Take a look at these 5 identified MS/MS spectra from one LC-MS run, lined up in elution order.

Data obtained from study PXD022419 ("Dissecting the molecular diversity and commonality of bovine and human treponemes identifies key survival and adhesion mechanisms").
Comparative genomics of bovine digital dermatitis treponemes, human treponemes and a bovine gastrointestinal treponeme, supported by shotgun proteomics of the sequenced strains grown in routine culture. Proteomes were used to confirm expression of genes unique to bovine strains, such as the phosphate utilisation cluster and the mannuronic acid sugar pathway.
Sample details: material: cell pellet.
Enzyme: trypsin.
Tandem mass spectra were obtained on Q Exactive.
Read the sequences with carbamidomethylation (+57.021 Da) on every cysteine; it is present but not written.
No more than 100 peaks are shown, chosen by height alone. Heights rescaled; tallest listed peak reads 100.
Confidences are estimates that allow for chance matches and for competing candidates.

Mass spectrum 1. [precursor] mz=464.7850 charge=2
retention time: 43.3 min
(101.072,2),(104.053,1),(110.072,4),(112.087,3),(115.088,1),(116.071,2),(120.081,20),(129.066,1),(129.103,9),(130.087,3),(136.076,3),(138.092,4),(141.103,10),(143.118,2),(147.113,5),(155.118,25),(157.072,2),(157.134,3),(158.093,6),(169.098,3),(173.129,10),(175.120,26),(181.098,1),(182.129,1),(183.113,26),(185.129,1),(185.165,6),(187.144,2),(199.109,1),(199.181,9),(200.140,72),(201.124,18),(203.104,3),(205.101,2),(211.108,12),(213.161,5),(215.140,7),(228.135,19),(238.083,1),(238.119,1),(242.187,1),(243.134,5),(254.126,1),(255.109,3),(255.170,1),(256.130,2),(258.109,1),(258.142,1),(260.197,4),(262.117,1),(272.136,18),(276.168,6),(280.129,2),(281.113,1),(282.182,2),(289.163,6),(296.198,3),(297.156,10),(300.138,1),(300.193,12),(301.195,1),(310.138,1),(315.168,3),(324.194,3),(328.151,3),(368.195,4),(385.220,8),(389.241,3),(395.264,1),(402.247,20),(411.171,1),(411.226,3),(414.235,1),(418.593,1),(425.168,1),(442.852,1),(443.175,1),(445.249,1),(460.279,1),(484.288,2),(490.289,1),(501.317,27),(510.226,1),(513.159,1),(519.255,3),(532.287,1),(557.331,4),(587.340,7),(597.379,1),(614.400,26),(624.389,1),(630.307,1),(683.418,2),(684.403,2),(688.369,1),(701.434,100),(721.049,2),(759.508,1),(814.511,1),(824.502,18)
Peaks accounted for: y1 175.120; y2 289.163; y3 402.247; y4 501.317; y5 614.400; y6 701.434; y7 814.511; b2 228.135; b3 315.168; y1-NH3 158.093; y2-NH3 272.136; y3-NH3 385.220; y4-NH3 484.288; y5-NH3 597.379; y6-H2O 683.418; y6-NH3 684.403; b2-NH3 211.108; b3-H2O 297.156; b4-NH3 411.226; a2 200.140; internal LS-CO 173.129; internal LS-H2O 183.113; internal LV-CO 185.165; internal LS 201.124; internal LV 213.161; internal SLV-H2O 282.182; internal SLV 300.193; imm. R-NH3 112.087; internal SLV M+1 301.195
Interpretation: NLSLVINR
Match confidence: 99%
Formula: C40H73N13O12
Theoretical neutral mass: 927.5502 Da
Observed mass: 927.555 Da
Residues the ladder does not order: none

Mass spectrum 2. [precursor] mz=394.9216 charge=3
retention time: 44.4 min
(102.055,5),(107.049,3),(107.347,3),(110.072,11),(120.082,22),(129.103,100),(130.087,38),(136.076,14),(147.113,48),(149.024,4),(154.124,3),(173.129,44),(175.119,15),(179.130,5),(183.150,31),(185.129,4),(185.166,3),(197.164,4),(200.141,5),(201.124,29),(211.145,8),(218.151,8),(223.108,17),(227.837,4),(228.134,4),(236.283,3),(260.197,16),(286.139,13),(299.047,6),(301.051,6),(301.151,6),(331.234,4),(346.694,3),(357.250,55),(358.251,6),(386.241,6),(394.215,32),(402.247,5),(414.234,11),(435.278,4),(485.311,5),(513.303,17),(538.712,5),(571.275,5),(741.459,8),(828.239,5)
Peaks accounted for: y1 147.113; y2 260.197; y3 357.250; y3++ 179.130; y7 741.459; y8++ 435.278; b2 201.124; y1-H2O 129.103; y1-NH3 130.087; a2 173.129; internal GDL 286.139; internal KGD 301.151; internal SIKG 386.241; internal IKGD 414.234; y3 M+1 358.251
Interpretation: ISIKGDLVPLK
Match confidence: 99%
Formula: C55H99N13O15
Theoretical neutral mass: 1181.7384 Da
Observed mass: 1181.743 Da
Residues the ladder does not order: I1-S2, G5-V8

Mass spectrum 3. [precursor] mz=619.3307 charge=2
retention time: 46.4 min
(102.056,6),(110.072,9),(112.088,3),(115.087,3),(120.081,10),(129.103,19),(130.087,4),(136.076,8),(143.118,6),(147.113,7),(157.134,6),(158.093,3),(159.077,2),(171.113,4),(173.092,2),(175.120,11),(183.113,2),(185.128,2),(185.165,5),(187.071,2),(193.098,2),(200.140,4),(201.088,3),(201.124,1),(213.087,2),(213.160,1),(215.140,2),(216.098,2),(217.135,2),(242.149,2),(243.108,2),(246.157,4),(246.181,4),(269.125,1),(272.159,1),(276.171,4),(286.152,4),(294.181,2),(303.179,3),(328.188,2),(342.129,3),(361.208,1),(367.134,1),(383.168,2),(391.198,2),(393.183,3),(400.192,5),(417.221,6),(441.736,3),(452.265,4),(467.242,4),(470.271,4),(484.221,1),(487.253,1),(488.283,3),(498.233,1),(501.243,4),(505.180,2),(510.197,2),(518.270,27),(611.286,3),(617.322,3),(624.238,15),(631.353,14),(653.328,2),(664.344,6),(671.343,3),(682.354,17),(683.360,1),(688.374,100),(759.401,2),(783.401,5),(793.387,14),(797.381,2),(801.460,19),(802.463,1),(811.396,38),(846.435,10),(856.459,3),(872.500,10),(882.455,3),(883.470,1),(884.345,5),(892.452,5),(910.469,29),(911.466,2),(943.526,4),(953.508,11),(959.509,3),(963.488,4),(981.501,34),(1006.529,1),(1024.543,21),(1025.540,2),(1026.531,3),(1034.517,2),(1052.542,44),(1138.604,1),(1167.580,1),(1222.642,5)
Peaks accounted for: y1 147.113; y2 294.181; y6 797.381; y7 910.469; b2 213.160; b3 328.188; y1-H2O 129.103; y1-NH3 130.087; y2-H2O 276.171; y3-H2O 391.198; y7-H2O 892.452; a2 185.165; imm. E 102.056; imm. F 120.081; y7 M+1 911.466
Interpretation: VLDLMEKDFK
Match confidence: 90%
Formula: C56H92N12O17S
Theoretical neutral mass: 1236.6424 Da
Source protein: Phosphopentomutase (deoB, A0AAE6M909)
Observed mass: 1236.647 Da
Residues the ladder does not order: V1-L2, M5-D8
Probably mixed in: EAIRPDEVAAIGITNQR/3 at m/z 618.34, with y1 175.120; b2 201.088; y2 303.179; y3 417.221; b4 470.271; y4 518.270; y5 631.353; b6 682.354; y6 688.374; y7 801.460; b7 811.396; y8 872.500; y9 943.526; b9 981.501; b10 1052.542; b12 1222.642

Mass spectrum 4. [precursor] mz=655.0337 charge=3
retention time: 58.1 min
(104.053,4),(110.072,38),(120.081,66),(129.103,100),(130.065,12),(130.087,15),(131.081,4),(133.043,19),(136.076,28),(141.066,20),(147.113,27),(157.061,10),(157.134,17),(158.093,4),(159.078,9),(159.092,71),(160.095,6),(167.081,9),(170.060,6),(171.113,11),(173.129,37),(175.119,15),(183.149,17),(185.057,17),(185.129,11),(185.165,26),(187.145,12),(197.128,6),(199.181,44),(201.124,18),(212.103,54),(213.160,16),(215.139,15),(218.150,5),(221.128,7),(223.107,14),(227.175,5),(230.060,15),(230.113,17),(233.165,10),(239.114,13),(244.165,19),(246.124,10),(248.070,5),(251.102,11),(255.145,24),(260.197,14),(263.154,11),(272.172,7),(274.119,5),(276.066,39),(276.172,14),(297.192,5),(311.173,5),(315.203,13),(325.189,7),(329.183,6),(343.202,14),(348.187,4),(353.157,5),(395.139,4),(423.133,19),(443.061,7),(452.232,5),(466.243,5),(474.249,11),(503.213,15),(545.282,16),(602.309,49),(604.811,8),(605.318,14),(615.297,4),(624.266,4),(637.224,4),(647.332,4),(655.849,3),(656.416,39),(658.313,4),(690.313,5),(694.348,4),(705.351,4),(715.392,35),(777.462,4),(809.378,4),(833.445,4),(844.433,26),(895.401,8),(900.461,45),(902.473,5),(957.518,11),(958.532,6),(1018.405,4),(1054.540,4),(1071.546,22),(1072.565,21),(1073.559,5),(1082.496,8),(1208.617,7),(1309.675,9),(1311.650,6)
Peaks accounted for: y1 175.119; y2 272.172; y4 474.249; y5 545.282; y6 602.309; y7 715.392; y8 844.433; y9 957.518; y10 1071.546; y11 1208.617; y11++ 604.811; y12 1309.675; b2 159.078; b3 230.113; b4 343.202; y1-NH3 158.093; y2-NH3 255.145; y10-NH3 1054.540; b2-H2O 141.066; b3-H2O 212.103; b4-H2O 325.189; a2 131.081; a4 315.203; internal THN 353.157; internal THNL 466.243; imm. M 104.053; imm. H 110.072
Interpretation: GTAIVIVTHNLEIGAMAPR
Match confidence: 99%
Formula: C86H147N25O25S
Theoretical neutral mass: 1962.0721 Da
Source protein: ABC transporter ATP-binding protein (FUT82_12190, A0A0B7GUL2)
Observed mass: 1962.079 Da
Residues the ladder does not order: G1-T2, V5-V7, M16-A17

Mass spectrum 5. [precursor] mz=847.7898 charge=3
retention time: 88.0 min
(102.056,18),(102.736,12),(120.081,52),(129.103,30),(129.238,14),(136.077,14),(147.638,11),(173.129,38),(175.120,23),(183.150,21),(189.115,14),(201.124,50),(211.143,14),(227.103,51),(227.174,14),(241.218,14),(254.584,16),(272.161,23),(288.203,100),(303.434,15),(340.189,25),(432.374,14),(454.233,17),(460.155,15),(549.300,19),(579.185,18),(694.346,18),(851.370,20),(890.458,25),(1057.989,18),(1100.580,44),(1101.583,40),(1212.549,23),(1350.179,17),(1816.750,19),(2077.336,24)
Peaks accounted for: y1 175.120; y2 288.203; y8 890.458; b2 201.124; b3 272.161; b7-NH3 694.346; a2 173.129; internal PL-CO 183.150; internal PL 211.143; internal PE 227.103; internal II 227.174; internal PEI 340.189; internal NPEI 454.233; imm. E 102.056; imm. F 120.081
Interpretation: SLAVNPEIILFDEPLSALDTDLR
Match confidence: 90%
Formula: C114H185N27O38
Theoretical neutral mass: 2540.3374 Da
Source protein: ABC transporter ATP-binding protein (FUT82_04120, A0A0B7GWX4)
Observed mass: 2540.348 Da
Residues the ladder does not order: S1-L2, V4-L15, S16-D21